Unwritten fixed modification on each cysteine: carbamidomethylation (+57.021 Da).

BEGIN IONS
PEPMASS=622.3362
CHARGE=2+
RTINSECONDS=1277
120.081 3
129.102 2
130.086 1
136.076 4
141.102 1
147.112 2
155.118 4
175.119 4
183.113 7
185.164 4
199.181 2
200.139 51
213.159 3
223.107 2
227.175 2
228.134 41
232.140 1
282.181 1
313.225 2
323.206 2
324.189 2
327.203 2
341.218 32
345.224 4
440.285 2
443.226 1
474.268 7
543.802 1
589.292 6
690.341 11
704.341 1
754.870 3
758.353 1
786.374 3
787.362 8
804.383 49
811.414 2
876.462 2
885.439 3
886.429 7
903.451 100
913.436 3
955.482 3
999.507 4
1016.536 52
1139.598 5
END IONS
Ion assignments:
y1 +R: 175.119
y2 +G: 232.140
y3 +L: 345.224
y4 +E: 474.268
y5 +D: 589.292
y6 +T: 690.341
y7 +N: 804.383
y8 +V: 903.451
y9 +I: 1016.536
b2 +NL: 228.134
b3 +I: 341.218
b4 +V: 440.285
y7-H2O: 786.374
y7-NH3: 787.362
y8-H2O: 885.439
y8-NH3: 886.429
y8-H2O^2: 443.226
y9-NH3: 999.507
b3-H2O: 323.206
b3-NH3: 324.189
a2: 200.139
a3: 313.225
int IV-CO: 185.164
int LI-CO: 199.181
int IV: 213.159
int LI: 227.175
int IVN: 327.203
Peptide candidates:
* NLIVNTDELGR | 99%
Formula: C52H90N16O19
Theoretical neutral mass: 1242.6568 Da
Mass error: +0.8 ppm
Explained intensity: 89%
Backbone bonds with an ion: 9 of 10
Taxon: Homo sapiens
Residues the ladder does not order: N1-L2

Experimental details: Sampled organism(s): Homo sapiens. Experimental condition: run type: fraction series; strain: HEK293; material: cells; fraction: 08. The technique used to fragment the peptides was HCD.